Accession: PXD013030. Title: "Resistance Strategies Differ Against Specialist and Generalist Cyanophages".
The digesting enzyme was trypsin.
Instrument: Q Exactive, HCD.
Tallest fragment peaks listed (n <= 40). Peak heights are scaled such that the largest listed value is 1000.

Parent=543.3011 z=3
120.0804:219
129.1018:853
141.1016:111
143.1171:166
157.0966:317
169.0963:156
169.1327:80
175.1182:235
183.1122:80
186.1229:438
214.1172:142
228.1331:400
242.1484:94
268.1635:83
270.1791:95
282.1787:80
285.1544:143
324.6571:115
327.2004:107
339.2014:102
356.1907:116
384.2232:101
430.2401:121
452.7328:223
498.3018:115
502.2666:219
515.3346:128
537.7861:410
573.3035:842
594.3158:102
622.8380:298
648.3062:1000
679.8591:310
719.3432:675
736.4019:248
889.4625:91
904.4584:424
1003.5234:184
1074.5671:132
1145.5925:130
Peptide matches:
#1 GVLNVAAVK(+57.02)APGFGDR [90%]
Molecular formula: C72H118N22O21; Theoretical neutral mass: 1626.8842 Da; Precursor mass error: -1.7 ppm; Share of listed intensity explained: 88%; Backbone bonds with an ion: 10 of 15; Observed mass: 1626.881 Da; Residues the ladder does not order: G1-V2, P11-D15
Assigned peaks: 120.0804 (immonium F) | 129.1018 (a2) | 141.1016 (int. AP-CO) | 157.0966 (b2) | 169.0963 (int. AP) | 175.1182 (y1) | 186.1229 (int. NV-CO) | 214.1172 (int. NV) | 228.1331 (int. LN) | 242.1484 (int. VAA) | 270.1791 (b3) | 285.1544 (int. NVA) | 324.6571 (y6^2+) | 327.2004 (int. VLN) | 356.1907 (int. NVAA) | 384.2232 (b4) | 452.7328 (y8^2+) | 502.2666 (y9^2+) | 537.7861 (y10^2+) | 573.3035 (y11^2+) | 622.8380 (y12^2+) | 648.3062 (y6) | 679.8591 (y13^2+) | 719.3432 (y7) | 736.4019 (y14^2+) | 904.4584 (y8) | 1003.5234 (y9) | 1074.5671 (y10) | 1145.5925 (y11)